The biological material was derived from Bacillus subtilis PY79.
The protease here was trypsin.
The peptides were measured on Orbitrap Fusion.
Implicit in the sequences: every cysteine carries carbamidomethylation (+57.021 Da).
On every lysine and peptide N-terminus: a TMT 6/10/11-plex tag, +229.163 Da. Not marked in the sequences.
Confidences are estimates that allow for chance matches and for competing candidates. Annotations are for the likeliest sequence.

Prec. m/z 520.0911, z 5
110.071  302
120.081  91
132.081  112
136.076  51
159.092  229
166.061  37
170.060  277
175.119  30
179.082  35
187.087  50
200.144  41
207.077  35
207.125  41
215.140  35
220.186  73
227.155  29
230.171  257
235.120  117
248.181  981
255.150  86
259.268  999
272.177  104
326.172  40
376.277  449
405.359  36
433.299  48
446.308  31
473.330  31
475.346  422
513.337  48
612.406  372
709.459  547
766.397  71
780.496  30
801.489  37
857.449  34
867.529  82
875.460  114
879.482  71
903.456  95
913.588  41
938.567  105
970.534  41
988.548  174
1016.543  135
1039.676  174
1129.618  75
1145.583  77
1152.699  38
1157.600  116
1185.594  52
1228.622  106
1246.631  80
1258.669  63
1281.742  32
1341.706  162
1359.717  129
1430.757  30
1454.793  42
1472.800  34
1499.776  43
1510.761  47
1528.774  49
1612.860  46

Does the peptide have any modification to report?
Nope.

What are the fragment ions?
376.277 y1; 475.346 y2; 612.406 y3; 709.459 y4; 780.496 y5; 867.529 y6; 938.567 y7; 1152.699 y9; 1281.742 y10; 1185.594 b8-NH3; 1528.774 b11-NH3; 110.071 imm. H; 120.081 imm. F; 159.092 imm. W; 230.171 tag ion

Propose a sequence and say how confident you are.
1. WITSFNSHLETLASAPHVK (almost certain, 99%)